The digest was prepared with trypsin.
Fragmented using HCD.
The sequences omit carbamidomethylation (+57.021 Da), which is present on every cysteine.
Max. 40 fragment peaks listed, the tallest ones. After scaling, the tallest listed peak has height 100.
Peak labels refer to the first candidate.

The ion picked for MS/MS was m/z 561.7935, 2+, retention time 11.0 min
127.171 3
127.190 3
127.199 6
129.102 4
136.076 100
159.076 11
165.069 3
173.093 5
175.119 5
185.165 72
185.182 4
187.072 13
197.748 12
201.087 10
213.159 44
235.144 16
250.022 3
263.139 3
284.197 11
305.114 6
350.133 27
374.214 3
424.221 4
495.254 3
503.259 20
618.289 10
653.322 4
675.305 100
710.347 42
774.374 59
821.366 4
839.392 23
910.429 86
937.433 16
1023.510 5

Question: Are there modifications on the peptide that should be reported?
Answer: No, none to report.

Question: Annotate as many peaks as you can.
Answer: y3 at 424.221 | y4 at 495.254 | y6 at 653.322 | y7 at 710.347 | y8 at 839.392 | y9 at 910.429 | y10 at 1023.510 | b2 at 213.159 | b3 at 284.197 | y1-H2O at 129.102 | y8-H2O at 821.366 | y10-H2O(2+) at 503.259 | a2 at 185.165 | int. GT at 159.076 | int. TA at 173.093 | int. EG at 187.072 | int. AE at 201.087 | Imm-Y at 136.076

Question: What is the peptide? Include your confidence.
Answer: {"VLAEGGTANYK": "near certain, 99%"}

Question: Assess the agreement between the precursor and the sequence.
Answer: theoretical_mz=561.7931; error=+0.7 ppm.

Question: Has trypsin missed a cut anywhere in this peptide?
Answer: Zero missed sites.

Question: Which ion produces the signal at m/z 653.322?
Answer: The ion y6 gives the peak at m/z 653.322; it corresponds to the last 6 residues (GTANYK), charge 1+.